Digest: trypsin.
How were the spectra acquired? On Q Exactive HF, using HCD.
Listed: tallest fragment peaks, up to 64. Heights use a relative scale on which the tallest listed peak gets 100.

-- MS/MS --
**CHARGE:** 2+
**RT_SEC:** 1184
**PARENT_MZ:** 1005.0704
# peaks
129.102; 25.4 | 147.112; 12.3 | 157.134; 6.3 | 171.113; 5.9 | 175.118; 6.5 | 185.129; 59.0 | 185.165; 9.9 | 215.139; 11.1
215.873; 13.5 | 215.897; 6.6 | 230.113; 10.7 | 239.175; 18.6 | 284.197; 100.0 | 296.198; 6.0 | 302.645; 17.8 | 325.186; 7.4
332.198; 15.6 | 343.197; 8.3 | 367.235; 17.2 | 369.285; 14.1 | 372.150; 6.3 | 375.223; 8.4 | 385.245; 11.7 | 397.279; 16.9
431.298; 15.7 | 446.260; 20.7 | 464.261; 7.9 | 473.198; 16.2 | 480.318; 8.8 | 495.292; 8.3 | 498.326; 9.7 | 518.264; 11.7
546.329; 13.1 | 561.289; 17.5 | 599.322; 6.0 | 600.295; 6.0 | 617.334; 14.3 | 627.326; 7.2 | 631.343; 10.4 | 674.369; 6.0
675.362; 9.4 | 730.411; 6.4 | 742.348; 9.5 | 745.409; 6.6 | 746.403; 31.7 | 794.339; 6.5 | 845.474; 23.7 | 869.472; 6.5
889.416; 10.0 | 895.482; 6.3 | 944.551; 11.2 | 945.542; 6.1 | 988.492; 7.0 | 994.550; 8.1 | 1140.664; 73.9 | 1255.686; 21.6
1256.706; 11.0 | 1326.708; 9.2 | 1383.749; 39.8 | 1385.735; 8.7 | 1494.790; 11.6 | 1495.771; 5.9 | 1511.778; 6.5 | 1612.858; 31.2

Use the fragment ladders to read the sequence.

The precursor at m/z 1005.0704 with charge 2+ has a neutral mass of 2008.126 Da.

y ions read from the C-terminal end; the starting point is water plus a proton (19.018):
y1 147.112: +128.094 = K
y ion 431.298: +284.186 = a gap, perhaps K + R
y ion 546.329: +115.031 = D
y ion 675.362: +129.033 = E
y ion 746.403: +71.041 = A
y ion 845.474: +99.071 = V
y ion 944.551: +99.077 = V
y ion 1140.664: +196.113 = a gap, perhaps P + V
y ion 1255.686: +115.022 = D
y ion 1326.708: +71.022 = A
y ion 1383.749: +57.041 = G
y ion 1612.858: +229.109 = a gap, perhaps Q + T
What remains between the final y ion and the whole peptide (MH+)? 396.28 = a gap (residues unknown)

The b ions, taken from the N-terminus, build up from a proton (1.007):
b2 185.129: +184.122 = a gap, perhaps A + L/I
b3 284.197: +99.068 = V
b4 397.279: +113.082 = L/I
b5 498.326: +101.047 = T
b ion 869.472: +371.146 = a gap (residues unknown)

From b 498.326, y 1383.749 and the neutral mass: 128.07 = Q

These steps get as far as [184.122]VLTQGAD[196.113]VVAED[284.186]K, leaving the gaps open. Each L may be isoleucine.

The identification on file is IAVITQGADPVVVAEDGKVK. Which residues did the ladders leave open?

184.122 Da is IA, whose residues add up to 184.121.
196.113 Da is PV, whose residues add up to 196.121.
284.186 Da is GKV, whose residues add up to 284.185.
Peptide mass: 2008.120 Da (calculated).

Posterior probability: 0.99
Ions assigned:
- 147.112: y1
- 431.298: y4
- 546.329: y5
- 675.362: y6
- 746.403: y7
- 845.474: y8
- 944.551: y9
- 1140.664: y11
- 1255.686: y12
- 1326.708: y13
- 1383.749: y14
- 1612.858: y16
- 185.129: b2
- 284.197: b3
- 397.279: b4
- 498.326: b5
- 869.472: b9
- 129.102: y1-H2O
- 1494.790: y15-NH3
- 480.318: b5-H2O
- 157.134: a2
- 369.285: a4
- 171.113: internal AV
- 215.139: internal IT
- 230.113: internal TQ
- 296.198: internal PVV
- 325.186: internal ITQ-H2O
- 343.197: internal ITQ
- 372.150: internal QGAD
- 385.245: internal AVIT